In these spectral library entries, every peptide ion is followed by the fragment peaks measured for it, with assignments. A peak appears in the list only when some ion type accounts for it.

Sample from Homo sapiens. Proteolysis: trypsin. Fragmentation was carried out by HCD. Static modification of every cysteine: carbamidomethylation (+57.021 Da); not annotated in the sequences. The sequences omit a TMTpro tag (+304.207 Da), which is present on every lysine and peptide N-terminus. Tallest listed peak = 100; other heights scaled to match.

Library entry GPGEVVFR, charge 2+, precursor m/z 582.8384
120.080 68 <immonium F>
157.108 7 <y1-H2O+>
158.092 19 <y1-NH3+>
175.119 100 <y1+>
284.123 62 <int(PGE)>
286.139 6 <int(GEV)>
305.160 25 <y2-NH3+>
305.213 39 <intact tag>
322.187 9 <y2+>
362.235 32 <b1+>
383.192 39 <int(PGEV)>
404.229 6 <y3-NH3+>
421.254 6 <y3+>
482.260 8 <int(PGEVV)>
503.296 6 <y4-NH3+>
516.309 11 <b3+>
520.322 37 <y4+>
573.832 6 <parent-H2O++>
617.356 17 <a4+>
645.351 82 <b4+>
716.424 8 <a5+>
744.419 41 <b5+>
786.408 8 <y7-NH3+>
803.437 31 <y7+>
843.487 29 <b6+>
990.564 6 <b7+>
Conf.: 99%

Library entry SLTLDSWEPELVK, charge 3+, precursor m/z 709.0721
159.091 100 <immonium W>
187.144 3 <int(LT-CO)>
197.128 3 <int(LT-H2O)>
199.107 23 <int(EP-CO)>
201.123 3 <int(LD-CO)>
203.066 3 <int(DS)>
209.092 3 <int(EP-H2O)>
215.138 4 <int(LT)>
227.102 52 <int(EP)>
229.118 5 <int(LD)>
246.123 5 <int(SW-CO)>
274.118 4 <int(SW)>
305.213 16 <intact tag>
340.186 23 <int(PEL)>
392.245 11 <b1+>
439.254 4 <int(PELV)>
445.286 17 <y5++>
451.319 83 <y1+>
477.335 3 <a2+>
487.319 4 <b2-H2O+>
505.329 21 <b2+>
550.387 50 <y2+>
578.381 4 <a3+>
588.366 8 <b3-H2O+>
606.377 29 <b3+>
663.471 34 <y3+>
701.447 4 <b4-H2O+>
719.460 14 <b4+>
792.513 13 <y4+>
834.486 44 <b5+>
889.566 51 <y5+>
893.523 4 <a6+>
903.509 22 <b6-H2O+>
921.519 43 <b6+>
1079.597 9 <a7+>
1089.584 6 <b7-H2O+>
1107.588 11 <b7+>
1208.649 4 <a8+>
1236.641 26 <b8+>
Conf.: 99%

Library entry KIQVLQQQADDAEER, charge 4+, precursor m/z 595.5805
158.092 3 <y1-NH3+>
159.076 3 <int(AD-CO)>
175.119 14 <y1+>
187.071 5 <int(AD)>
231.061 2 <int(DD)>
242.149 4 <int(IQ)>
257.124 4 <int(QQ)>
287.134 3 <y2-NH3+>
302.098 3 <int(ADD)>
304.161 10 <y2+>
305.213 9 <intact tag>
369.261 16 <b1++>
425.803 25 <b2++>
433.203 3 <y3+>
489.832 90 <b3++>
504.239 16 <y4+>
522.221 2 <y9-H2O++>
539.366 100 <b4++>
619.266 15 <y5+>
659.937 12 <b6++>
723.966 4 <b7++>
734.292 18 <y6+>
805.329 25 <y7+>
915.375 3 <y8-H2O+>
916.360 6 <y8-NH3+>
933.387 8 <y8+>
1044.420 5 <y9-NH3+>
1061.445 6 <y9+>
1172.481 2 <y10-NH3+>
1189.505 2 <y10+>
Conf.: 99%

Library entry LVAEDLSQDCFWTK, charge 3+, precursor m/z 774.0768
120.080 45 <immonium F>
159.091 21 <immonium W>
305.213 24 <intact tag>
313.114 5 <int(SQD-H2O)>
331.124 11 <int(SQD)>
390.302 9 <a1+>
418.297 33 <b1+>
451.318 100 <y1+>
517.366 25 <b2+>
552.365 67 <y2+>
588.402 20 <b3+>
717.445 11 <b4+>
738.445 38 <y3+>
832.471 74 <b5+>
885.513 11 <y4+>
945.555 39 <b6+>
1014.577 10 <b7-H2O+>
1032.588 15 <b7+>
1045.544 6 <y5+>
Conf.: 99%

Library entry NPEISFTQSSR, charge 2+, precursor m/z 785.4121
120.080 49 <immonium F>
158.092 16 <y1-NH3+>
175.119 72 <y1+>
305.213 62 <intact tag>
340.185 12 <int(PEI)>
391.261 16 <a1+>
419.256 61 <b1+>
427.217 8 <int(PEIS)>
645.351 33 <b3+>
758.432 21 <b4+>
776.404 14 <parent-H2O++>
776.899 24 <parent-NH3++>
812.384 17 <y7+>
845.466 9 <b5+>
925.469 37 <y8+>
1151.566 100 <y10+>
Conf.: 99%

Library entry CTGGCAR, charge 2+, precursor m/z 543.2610
158.092 35 <y1-NH3+>
175.119 100 <y1+>
216.097 12 <int(TGG)>
229.129 13 <y2-NH3+>
246.156 21 <y2+>
275.080 13 <int(GGC)>
305.213 10 <intact tag>
376.127 13 <int(TGGC)>
389.159 21 <y3-NH3+>
406.186 11 <y3+>
437.249 8 <a1+>
465.244 31 <b1+>
503.201 18 <y5-NH3+>
520.227 13 <y5+>
534.254 7 <parent-H2O++>
534.746 5 <parent-NH3++>
548.281 4 <b2-H2O+>
566.291 16 <b2+>
604.249 7 <y6-NH3+>
621.276 17 <y6+>
652.340 7 <a4+>
680.334 34 <b4+>
812.369 9 <a5+>
840.363 20 <b5+>
Conf.: 99%